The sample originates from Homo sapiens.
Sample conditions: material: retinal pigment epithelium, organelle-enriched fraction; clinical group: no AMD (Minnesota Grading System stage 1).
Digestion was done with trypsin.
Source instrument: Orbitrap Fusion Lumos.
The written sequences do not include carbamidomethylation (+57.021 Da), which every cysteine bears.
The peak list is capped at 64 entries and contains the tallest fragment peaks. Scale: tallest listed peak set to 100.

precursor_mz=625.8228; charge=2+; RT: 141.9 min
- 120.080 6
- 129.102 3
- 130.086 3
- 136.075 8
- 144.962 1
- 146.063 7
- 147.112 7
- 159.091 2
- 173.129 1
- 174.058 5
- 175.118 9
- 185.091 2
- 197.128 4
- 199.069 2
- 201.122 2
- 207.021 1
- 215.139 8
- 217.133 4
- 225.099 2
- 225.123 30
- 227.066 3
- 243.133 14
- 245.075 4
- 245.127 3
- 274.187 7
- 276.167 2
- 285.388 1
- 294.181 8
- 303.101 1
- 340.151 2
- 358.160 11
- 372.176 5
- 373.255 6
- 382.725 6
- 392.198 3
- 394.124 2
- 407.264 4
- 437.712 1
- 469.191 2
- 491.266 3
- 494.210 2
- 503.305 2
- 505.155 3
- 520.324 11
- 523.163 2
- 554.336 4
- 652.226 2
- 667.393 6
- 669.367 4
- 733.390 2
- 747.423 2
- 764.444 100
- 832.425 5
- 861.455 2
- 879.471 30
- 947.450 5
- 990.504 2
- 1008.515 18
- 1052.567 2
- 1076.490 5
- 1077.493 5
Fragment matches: 175.12 y1 | 274.19 y2 | 373.26 y3 | 520.32 y4 | 667.39 y5 | 764.44 y6 | 382.73 y6^2 | 879.47 y7 | 1008.52 y8 | 243.13 b2 | 372.18 b3 | 747.42 y6-17 | 861.46 y7-18 | 990.50 y8-18 | 225.12 b2-18 | 469.19 b4-18 | 215.14 a2 | 217.13 internal PF-28 | 227.07 internal ED-18 | 245.08 internal ED | 245.13 internal PF | 340.15 internal LED-18 | 358.16 internal LED | 392.20 internal PFF | 491.27 internal PFFV | 120.08 Imm-F
Candidate peptides:
* (+42.01)-SLEDPFFVVR, secure
Formula: C59H87N13O17
Calculated monoisotopic mass: 1249.6343 Da
Mass error: -2.6 ppm
Source protein: Syntaxin-10 (STX10, O60499)
Protein positions: 2-11
Protein's organism: Homo sapiens